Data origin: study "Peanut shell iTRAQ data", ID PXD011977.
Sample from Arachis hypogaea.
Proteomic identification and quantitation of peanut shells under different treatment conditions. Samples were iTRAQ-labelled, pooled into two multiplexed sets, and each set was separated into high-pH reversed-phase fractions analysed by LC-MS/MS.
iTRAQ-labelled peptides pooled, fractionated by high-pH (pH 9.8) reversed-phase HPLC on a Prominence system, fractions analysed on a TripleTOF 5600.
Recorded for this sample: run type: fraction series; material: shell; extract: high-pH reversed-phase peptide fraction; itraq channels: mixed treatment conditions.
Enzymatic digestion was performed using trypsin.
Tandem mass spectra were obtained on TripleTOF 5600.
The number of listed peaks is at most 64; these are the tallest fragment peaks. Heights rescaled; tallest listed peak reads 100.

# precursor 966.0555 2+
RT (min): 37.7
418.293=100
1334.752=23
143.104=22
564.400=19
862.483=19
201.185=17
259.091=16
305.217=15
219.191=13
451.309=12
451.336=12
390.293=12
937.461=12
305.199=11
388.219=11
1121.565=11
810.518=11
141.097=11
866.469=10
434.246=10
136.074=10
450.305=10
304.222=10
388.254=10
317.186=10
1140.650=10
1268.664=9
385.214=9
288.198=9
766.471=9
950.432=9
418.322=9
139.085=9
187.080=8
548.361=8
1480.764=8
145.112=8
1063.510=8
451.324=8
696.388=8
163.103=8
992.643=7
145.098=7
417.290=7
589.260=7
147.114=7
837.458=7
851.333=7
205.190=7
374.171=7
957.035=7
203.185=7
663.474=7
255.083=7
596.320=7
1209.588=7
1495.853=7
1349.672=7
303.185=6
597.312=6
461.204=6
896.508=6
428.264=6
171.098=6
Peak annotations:
  451.324 y1 +K[+304.2054]
  564.400 y2 +I
  663.474 y3 +V
  1140.650 y7
  418.293 b1 +[+304.2054]-L
  1121.565 b7
  1268.664 b8 +F
  957.035 precursor-H2O++
  374.171 int. PFE
  461.204 int. PFES
  589.260 int. PFESQ
Candidate sequences:
  [+304.2054]-LPFESQDFVIK[+304.2054] - almost certain
Elemental formula: C77[13C]14H143N19[15N]2O24 | Precursor mass error: -3.1 ppm | Intensity explained: 27% | Backbone bonds with an ion: 6 of 10 | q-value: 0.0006 | Measured neutral mass: 1930.096 Da